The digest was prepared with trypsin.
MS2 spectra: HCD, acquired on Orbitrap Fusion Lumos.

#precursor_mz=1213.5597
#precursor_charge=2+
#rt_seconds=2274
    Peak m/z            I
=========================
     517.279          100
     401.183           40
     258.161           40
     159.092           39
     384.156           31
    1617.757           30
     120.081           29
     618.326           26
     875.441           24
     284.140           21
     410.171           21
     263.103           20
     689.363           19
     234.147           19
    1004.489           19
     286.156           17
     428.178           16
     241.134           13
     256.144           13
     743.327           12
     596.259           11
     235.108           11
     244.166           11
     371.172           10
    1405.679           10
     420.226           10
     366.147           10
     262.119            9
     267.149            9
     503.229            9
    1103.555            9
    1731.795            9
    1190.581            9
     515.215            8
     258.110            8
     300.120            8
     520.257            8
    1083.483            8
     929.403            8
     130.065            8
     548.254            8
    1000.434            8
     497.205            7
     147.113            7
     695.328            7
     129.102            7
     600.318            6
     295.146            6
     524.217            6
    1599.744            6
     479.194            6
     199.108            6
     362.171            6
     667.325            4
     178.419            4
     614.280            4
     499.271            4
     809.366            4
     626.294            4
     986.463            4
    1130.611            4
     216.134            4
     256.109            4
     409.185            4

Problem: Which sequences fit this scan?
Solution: WVDFFNPDSQSVEWATPWSK
Confidence: 0.99

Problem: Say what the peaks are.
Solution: y1 147.11; y2 234.15; y3 420.23; y4 517.28; y5 618.33; y6 689.36; y7 875.44; y8 1004.49; y9 1103.56; y10 1190.58; y12 1405.68; y14 1617.76; y15 1731.80; b2 286.16; b3 401.18; b4 548.25; b5 695.33; b6 809.37; y1-H2O 129.10; y2-H2O 216.13; y4-H2O 499.27; y5-H2O 600.32; y14-H2O 1599.74; a2 258.16; a4 520.26; a5 667.33; internal TP 199.11; internal DF-CO 235.11; internal PW-CO 256.14; internal FN 262.12; internal DF 263.10; internal FF-CO 267.15; internal PW 284.14; internal FF 295.15; internal PDS 300.12; internal VDF 362.17; internal PWS 371.17; internal FFN 409.19; internal DFF 410.17; internal PDSQ 428.18; internal DFFN 524.22; internal PDSQSV 614.28; imm(F) 120.08; imm(W) 159.09

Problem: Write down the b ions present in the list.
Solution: b2, b3, b4, b5 and b6.

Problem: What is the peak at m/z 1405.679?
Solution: m/z 1405.679 is due to y12, that is, the last 12 residues (SQSVEWATPWSK), charge 1+.

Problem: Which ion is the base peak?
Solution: m/z 517.279 is assigned as y4, that is, the last 4 residues (PWSK), charge 1+.